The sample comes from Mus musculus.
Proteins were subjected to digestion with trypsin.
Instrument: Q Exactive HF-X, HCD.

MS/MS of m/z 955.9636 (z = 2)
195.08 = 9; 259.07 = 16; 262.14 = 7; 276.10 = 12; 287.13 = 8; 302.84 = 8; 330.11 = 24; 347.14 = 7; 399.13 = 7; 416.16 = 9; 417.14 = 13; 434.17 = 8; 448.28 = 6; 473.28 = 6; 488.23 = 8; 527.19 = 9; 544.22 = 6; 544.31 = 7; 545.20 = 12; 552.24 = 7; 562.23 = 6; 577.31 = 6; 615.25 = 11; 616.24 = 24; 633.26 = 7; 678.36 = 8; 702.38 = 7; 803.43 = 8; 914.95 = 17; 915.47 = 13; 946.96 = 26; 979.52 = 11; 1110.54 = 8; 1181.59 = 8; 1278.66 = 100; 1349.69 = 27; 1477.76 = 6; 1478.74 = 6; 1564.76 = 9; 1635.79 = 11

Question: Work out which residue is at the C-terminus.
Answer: K = lysine.

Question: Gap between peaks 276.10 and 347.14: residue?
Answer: The peaks are 71.04 apart, matching alanine (A) with residue mass 71.04.

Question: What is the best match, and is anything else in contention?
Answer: QM[+15.9949]ASQAPAMSTLTESTLK
How sure: confident

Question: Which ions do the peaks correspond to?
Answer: 448.28 is y4 | 577.31 is y5 | 678.36 is y6 | 979.52 is y9 | 1181.59 is y11 | 1278.66 is y12 | 1349.69 is y13 | 1477.76 is y14 | 1564.76 is y15 | 276.10 is b2 | 347.14 is b3 | 434.17 is b4 | 562.23 is b5 | 633.26 is b6 | 259.07 is b2-NH3 | 330.11 is b3-NH3 | 416.16 is b4-H2O | 417.14 is b4-NH3 | 544.22 is b5-H2O | 545.20 is b5-NH3 | 615.25 is b6-H2O | 616.24 is b6-NH3 | 946.96 is precursor-H2O++ | 287.13 is internal ASQ

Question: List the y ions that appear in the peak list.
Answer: y4, y5, y6, y9, y11, y12, y13, y14 and y15.

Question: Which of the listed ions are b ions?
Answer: b2, b3, b4, b5 and b6.

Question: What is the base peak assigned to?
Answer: Peak m/z 1278.66 -> y12: the last 12 residues (PAMSTLTESTLK), charge 1+.